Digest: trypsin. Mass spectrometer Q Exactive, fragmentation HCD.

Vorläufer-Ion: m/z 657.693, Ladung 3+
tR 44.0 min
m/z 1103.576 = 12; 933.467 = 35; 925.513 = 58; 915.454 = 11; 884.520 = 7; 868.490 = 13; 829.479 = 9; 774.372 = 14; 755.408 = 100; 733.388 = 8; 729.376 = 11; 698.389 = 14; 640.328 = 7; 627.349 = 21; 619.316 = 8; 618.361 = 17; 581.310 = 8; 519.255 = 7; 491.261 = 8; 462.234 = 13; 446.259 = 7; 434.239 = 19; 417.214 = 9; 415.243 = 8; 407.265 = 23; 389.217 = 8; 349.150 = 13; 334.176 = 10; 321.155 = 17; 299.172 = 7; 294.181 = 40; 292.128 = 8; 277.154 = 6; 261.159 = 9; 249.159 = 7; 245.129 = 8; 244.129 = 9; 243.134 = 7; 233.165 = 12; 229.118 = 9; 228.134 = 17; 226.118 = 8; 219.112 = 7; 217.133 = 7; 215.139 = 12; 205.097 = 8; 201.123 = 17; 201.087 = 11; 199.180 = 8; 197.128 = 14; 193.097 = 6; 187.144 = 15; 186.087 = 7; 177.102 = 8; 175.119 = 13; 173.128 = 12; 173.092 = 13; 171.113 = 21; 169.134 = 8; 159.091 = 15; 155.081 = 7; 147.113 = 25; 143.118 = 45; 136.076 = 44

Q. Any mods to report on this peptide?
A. No.

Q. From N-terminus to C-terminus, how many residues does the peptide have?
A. 19 amino acid residues.

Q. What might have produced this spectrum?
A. AEDKTIAFGIGIGAGYLFK (secure)

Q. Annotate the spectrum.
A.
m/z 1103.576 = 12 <b11>; 933.467 = 35 <b9>; 925.513 = 58 <y9>; 915.454 = 11 <b9-H2O>; 884.520 = 7 <none>; 868.490 = 13 <y8>; 829.479 = 9 <none>; 774.372 = 14 <none>; 755.408 = 100 <y7>; 733.388 = 8 <none>; 729.376 = 11 <b7>; 698.389 = 14 <y6>; 640.328 = 7 <b6-H2O>; 627.349 = 21 <y5>; 619.316 = 8 <none>; 618.361 = 17 <none>; 581.310 = 8 <none>; 519.255 = 7 <none>; 491.261 = 8 <none>; 462.234 = 13 <none>; 446.259 = 7 <none>; 434.239 = 19 <none>; 417.214 = 9 <none>; 415.243 = 8 <none>; 407.265 = 23 <y3>; 389.217 = 8 <internal IAFG>; 349.150 = 13 <internal GAGY>; 334.176 = 10 <internal GYL>; 321.155 = 17 <none>; 299.172 = 7 <internal GIGA>; 294.181 = 40 <y2>; 292.128 = 8 <internal AGY>; 277.154 = 6 <y2-NH3>; 261.159 = 9 <internal LF>; 249.159 = 7 <none>; 245.129 = 8 <none>; 244.129 = 9 <internal DK>; 243.134 = 7 <none>; 233.165 = 12 <internal LF-CO>; 229.118 = 9 <none>; 228.134 = 17 <internal GIG>; 226.118 = 8 <none>; 219.112 = 7 <internal AF>; 217.133 = 7 <none>; 215.139 = 12 <internal TI>; 205.097 = 8 <internal FG>; 201.123 = 17 <none>; 201.087 = 11 <b2>; 199.180 = 8 <none>; 197.128 = 14 <internal TI-H2O>; 193.097 = 6 <none>; 187.144 = 15 <internal TI-CO>; 186.087 = 7 <internal GAG>; 177.102 = 8 <internal FG-CO>; 175.119 = 13 <none>; 173.128 = 12 <none>; 173.092 = 13 <a2>; 171.113 = 21 <internal GI>; 169.134 = 8 <none>; 159.091 = 15 <none>; 155.081 = 7 <none>; 147.113 = 25 <y1>; 143.118 = 45 <internal GI-CO>; 136.076 = 44 <imm(Y)>

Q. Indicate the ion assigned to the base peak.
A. Ion y7 is the peak at m/z 755.408: the last 7 residues (GAGYLFK), charge 1+.

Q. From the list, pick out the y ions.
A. y1, y2, y3, y5, y6, y7, y8 and y9.

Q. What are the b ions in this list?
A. b2, b7, b9 and b11.